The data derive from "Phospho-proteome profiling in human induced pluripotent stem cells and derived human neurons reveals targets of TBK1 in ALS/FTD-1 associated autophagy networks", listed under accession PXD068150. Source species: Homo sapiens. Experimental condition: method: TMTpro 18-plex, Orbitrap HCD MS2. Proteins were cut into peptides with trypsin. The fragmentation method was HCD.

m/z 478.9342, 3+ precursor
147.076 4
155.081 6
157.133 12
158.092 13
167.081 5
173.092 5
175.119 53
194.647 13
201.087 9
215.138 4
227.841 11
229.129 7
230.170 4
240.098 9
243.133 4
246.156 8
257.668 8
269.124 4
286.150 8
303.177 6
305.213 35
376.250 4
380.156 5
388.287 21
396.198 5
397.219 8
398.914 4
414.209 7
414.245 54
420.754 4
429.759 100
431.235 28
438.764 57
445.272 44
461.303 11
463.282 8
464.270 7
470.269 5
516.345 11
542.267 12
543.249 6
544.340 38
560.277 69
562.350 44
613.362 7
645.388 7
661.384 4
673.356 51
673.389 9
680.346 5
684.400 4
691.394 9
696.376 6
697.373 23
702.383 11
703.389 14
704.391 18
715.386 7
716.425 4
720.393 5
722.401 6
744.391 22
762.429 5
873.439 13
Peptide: EK(tmtpro)EALEQQR [0.99]
Mods: a TMTpro tag on K2 | Elemental formula: C54[13C]7H104N16[15N]2O21 | Monoisotopic mass: 1433.7799 Da | Intensity explained: 42% | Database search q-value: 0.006 | Source protein: SWI/SNF complex subunit SMARCC1 (SMARCC1, Q92922) | Protein positions: 924-932
Labelled peaks: 175.119 is y1; 303.177 is y2; 431.235 is y3; 560.277 is y4; 673.356 is y5; 744.391 is y6; 873.439 is y7; 562.350 is b2; 691.394 is b3; 762.429 is b4; 158.092 is y1-NH3; 286.150 is y2-NH3; 414.209 is y3-NH3; 542.267 is y4-H2O; 543.249 is y4-NH3; 544.340 is b2-H2O; 305.213 is tag ion